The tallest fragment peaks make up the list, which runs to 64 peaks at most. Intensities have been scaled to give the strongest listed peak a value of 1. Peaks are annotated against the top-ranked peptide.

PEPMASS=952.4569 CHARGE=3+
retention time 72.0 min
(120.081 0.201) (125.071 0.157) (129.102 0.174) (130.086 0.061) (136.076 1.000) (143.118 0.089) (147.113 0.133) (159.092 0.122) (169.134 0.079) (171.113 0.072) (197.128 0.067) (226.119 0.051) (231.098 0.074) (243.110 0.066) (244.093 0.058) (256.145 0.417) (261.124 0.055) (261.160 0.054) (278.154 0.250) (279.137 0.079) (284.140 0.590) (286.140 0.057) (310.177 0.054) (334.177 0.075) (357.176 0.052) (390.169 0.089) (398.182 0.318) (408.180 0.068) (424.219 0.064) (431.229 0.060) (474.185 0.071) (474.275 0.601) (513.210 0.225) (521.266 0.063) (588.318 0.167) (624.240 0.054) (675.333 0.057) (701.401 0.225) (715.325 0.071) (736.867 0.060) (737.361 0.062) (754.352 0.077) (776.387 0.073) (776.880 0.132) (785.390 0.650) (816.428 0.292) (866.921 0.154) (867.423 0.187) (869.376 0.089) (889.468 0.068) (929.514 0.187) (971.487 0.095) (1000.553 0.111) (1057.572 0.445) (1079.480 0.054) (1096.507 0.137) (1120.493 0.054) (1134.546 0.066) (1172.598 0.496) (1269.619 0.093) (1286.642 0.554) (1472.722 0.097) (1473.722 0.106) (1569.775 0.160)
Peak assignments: 310.177 y2; 424.219 y3; 971.487 y8; 1134.546 y9; 231.098 b2; 474.185 b4; 715.325 b6; 1120.493 b9; 334.177 y5-NH3^2; 120.081 imm(F); 136.076 imm(Y)
First choice: TEQDLQYQNIFVNQYGTEFLNKY
Probability: 90%
Molecular formula: C130H187N31O42 | Theoretical neutral mass: 2854.3450 Da | Share of listed intensity explained: 17% | Bond coverage: 8 of 22 | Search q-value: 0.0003

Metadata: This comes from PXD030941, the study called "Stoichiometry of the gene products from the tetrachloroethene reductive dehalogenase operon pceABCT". Taxon: Dehalobacter restrictus. The proteins were cleaved with trypsin. Fragmentation: HCD; instrument: Orbitrap Exploris 480.